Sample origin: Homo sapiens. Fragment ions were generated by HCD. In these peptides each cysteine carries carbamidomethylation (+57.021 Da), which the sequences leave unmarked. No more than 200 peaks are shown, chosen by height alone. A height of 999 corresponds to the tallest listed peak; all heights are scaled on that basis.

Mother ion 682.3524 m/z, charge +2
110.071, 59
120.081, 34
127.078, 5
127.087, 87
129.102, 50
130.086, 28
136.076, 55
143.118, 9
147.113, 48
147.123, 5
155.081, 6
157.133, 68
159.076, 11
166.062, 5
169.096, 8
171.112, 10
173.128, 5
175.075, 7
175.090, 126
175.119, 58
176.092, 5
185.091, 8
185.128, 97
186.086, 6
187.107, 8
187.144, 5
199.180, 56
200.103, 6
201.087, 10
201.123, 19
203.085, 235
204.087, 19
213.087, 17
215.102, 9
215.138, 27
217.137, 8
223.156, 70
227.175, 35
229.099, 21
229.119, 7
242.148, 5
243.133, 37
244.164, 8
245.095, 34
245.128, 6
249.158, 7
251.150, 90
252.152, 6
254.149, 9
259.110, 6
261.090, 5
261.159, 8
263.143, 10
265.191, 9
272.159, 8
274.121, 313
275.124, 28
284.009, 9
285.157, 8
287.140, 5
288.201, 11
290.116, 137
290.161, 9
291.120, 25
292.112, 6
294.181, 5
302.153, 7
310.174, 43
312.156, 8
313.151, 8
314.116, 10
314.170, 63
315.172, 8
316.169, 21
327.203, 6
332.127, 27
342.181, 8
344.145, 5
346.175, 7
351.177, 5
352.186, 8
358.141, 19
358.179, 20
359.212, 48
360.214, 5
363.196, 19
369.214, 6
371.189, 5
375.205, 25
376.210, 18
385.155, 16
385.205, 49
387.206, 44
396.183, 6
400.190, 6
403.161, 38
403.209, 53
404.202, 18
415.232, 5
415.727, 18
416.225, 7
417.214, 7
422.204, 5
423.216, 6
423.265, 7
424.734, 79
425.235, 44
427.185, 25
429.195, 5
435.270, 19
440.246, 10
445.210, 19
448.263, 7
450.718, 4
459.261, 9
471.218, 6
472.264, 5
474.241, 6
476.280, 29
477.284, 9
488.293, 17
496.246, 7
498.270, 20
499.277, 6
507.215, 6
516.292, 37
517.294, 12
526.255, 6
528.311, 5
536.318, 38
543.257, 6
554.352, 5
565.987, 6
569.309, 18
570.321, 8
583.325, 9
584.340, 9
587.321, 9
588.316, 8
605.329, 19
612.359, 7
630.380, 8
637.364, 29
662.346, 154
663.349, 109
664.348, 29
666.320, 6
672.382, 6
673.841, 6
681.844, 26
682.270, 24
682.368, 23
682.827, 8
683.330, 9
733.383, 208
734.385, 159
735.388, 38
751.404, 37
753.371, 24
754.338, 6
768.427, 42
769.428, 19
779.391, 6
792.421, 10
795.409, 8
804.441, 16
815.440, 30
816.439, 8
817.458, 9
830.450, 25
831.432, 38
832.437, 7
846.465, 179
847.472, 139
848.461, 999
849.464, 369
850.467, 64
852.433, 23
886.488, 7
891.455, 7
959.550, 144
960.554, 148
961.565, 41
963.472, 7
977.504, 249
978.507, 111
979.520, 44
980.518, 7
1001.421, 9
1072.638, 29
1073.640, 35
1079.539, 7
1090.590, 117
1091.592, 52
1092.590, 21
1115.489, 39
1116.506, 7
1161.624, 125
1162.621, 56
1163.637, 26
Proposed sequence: AMALEPNTTFLR
Estimated confidence: almost certain, 99%
Chemical formula: C60H98N16O18S
Precursor mass error: -4.6 ppm
Cleavages seen: 10 of 11
Source protein: Fanconi anemia group E protein (FANCE, Q9HB96)
Protein's organism: Homo sapiens
Measured neutral mass: 1362.690 Da
Order not fixed by the main ion series: A1-M2
What each peak is: {"120.081": "immonium F", "157.133": "internal AL-CO", "175.090": "a2", "175.119": "y1", "176.092": "a2 iso1", "185.128": "internal AL", "203.085": "b2", "204.087": "b2 iso1", "215.138": "internal LE-CO", "243.133": "internal LE", "261.159": "internal FL", "274.121": "b3", "275.124": "b3 iso1", "288.201": "y2", "313.151": "internal PNT", "314.170": "internal ALE", "315.172": "internal ALE iso1", "316.169": "internal MAL", "359.212": "a4", "360.214": "a4 iso1", "387.206": "b4", "415.727": "y7-H2O²⁺", "416.225": "y7-H2O²⁺ iso1", "424.734": "y7²⁺", "425.235": "y7²⁺ iso1", "435.270": "y3", "445.210": "internal MALE", "536.318": "y4", "637.364": "y5", "673.841": "prec-NH3²⁺", "751.404": "y6", "830.450": "y7-H2O", "831.432": "y7-NH3", "832.437": "y7-NH3 iso1", "848.461": "y7", "849.464": "y7 iso1", "850.467": "y7 iso2", "977.504": "y8", "978.507": "y8 iso1", "1090.590": "y9", "1091.592": "y9 iso1", "1092.590": "y9 iso2", "1161.624": "y10", "1162.621": "y10 iso1"}